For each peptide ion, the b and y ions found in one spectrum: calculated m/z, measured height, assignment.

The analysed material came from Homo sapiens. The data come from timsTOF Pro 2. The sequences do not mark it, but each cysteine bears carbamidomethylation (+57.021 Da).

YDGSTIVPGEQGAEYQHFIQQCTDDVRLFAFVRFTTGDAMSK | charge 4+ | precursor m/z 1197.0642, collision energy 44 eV
279.098	100 b2
524.199	65 b5
637.283	61 b6
736.351	94 b7

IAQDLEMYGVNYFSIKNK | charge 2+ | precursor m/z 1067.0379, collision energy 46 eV
261.156	66 y2
313.187	41 b3
389.251	47 y3
428.214	40 b4
502.335	30 y4
541.298	29 b5
589.367	61 y5
670.341	100 b6
736.435	33 y6
801.381	59 b7
899.499	34 y7
964.444	15 b8
1013.541	42 y8
1021.466	26 b9
1120.534	36 b10
1169.631	53 y10
1234.577	13 b11
1332.695	57 y11
1397.641	32 b12
1463.735	60 y12
1544.709	40 b13
1592.778	16 y13

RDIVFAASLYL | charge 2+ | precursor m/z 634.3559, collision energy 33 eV
295.165	100 y2
484.288	32 b4
631.356	17 b5
702.393	33 b6
773.430	15 b7
860.462	42 b8
973.547	81 b9
1136.610	21 b10